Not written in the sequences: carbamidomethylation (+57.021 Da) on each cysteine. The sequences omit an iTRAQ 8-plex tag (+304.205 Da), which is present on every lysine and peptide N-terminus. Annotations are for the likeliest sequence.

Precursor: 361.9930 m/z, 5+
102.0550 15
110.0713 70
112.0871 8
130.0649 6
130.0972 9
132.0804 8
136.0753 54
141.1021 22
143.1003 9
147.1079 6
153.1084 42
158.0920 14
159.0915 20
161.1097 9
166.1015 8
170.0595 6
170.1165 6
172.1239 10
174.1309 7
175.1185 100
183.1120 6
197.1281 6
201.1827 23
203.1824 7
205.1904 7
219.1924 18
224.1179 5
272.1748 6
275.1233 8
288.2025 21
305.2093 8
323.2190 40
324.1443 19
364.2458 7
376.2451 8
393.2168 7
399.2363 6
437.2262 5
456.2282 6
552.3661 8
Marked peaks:
175.1185: y1 +R
288.2025: y2 +L
158.0920: y1-17
399.2363: y3-18
275.1233: int(HH)
324.1443: int(WH)
102.0550: imm E
110.0713: imm H
112.0871: imm R-17
136.0753: imm Y
159.0915: imm W
Proposed peptides:
1) IWHHSFYNELR [toss-up, 60%]
Measured neutral mass: 1804.929 Da

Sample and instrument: The peptides result from digestion with trypsin. Mass spectrometer used: Q Exactive.